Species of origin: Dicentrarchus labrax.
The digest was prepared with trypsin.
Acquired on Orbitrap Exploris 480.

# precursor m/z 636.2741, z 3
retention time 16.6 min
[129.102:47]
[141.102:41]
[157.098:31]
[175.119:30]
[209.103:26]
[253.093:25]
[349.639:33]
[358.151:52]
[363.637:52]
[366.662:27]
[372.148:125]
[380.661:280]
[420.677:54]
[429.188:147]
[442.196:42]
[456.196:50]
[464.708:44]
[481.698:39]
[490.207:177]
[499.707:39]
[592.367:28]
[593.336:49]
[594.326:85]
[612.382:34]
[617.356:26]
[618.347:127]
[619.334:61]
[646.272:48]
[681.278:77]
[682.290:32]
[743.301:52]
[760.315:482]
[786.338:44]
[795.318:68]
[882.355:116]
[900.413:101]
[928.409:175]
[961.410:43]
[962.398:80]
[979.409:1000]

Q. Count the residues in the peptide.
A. The peptide has 17 residues.

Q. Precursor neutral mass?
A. A neutral mass of 1905.800 Da follows from (m/z − 1.00728) × 3.

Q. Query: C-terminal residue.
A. Arginine, i.e. R.

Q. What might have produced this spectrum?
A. SRQC[+57.0215]NNPAPSNGGMTC[+57.0215]R
Confidence in the match: 0.99
Alternative assignments: none in contention

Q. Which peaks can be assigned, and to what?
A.
- 175.119: y1
- 372.148: b6-NH3 2+
- 380.661: b6 2+
- 420.677: b7-NH3 2+
- 429.188: b7 2+
- 456.196: b8-NH3 2+
- 464.708: b8 2+
- 481.698: y9-NH3 2+
- 490.207: y9 2+
- 646.272: b5
- 681.278: y6
- 760.315: b6
- 795.318: y7
- 882.355: y8
- 900.413: a8
- 928.409: b8
- 979.409: y9

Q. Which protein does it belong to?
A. Complement component C8 beta chain (A0A8P4GIN7), residues 943 to 959 (other genes whose proteins hold it: 3).

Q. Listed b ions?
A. b5, b6, b7 and b8.

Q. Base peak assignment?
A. The ion y9 accounts for m/z 979.409: the last 9 residues (PSNGGMTCR), charge 1+.

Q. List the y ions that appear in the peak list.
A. y1, y6, y7, y8 and y9.